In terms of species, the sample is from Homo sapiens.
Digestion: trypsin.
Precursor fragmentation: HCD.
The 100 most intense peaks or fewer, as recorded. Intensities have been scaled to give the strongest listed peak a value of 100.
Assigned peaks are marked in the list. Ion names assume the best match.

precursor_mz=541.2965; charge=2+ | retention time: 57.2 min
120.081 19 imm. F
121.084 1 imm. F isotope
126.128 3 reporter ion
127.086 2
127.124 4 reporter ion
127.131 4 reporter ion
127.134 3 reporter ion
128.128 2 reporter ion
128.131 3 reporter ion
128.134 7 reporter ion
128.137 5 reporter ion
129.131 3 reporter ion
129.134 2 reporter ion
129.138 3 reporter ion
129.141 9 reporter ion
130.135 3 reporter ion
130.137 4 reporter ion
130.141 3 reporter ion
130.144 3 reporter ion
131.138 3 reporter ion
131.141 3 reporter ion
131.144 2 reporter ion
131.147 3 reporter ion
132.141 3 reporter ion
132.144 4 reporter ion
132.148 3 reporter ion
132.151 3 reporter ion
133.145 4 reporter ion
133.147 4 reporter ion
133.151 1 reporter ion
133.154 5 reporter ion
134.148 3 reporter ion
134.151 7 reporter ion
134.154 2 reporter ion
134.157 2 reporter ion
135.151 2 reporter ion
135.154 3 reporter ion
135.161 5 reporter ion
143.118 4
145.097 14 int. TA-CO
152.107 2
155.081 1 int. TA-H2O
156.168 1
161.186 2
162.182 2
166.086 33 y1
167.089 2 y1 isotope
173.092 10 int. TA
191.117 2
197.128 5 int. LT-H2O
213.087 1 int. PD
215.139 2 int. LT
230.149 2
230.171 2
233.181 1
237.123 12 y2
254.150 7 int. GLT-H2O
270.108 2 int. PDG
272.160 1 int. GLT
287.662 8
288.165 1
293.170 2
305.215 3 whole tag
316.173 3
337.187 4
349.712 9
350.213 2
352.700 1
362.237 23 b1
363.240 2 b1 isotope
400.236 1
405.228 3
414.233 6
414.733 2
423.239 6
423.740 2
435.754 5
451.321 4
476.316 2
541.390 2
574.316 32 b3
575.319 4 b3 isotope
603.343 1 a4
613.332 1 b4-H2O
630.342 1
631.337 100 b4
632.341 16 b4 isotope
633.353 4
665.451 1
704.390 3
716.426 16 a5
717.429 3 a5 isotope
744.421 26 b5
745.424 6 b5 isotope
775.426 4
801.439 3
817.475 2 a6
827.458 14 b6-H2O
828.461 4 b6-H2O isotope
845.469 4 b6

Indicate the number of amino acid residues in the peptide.
It contains 8 residues.

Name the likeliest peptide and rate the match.
#1 (+304.21)-GPDGLTAF (0.99)

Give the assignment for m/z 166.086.
m/z 166.086 = y1; the last residue (F), charge 1+.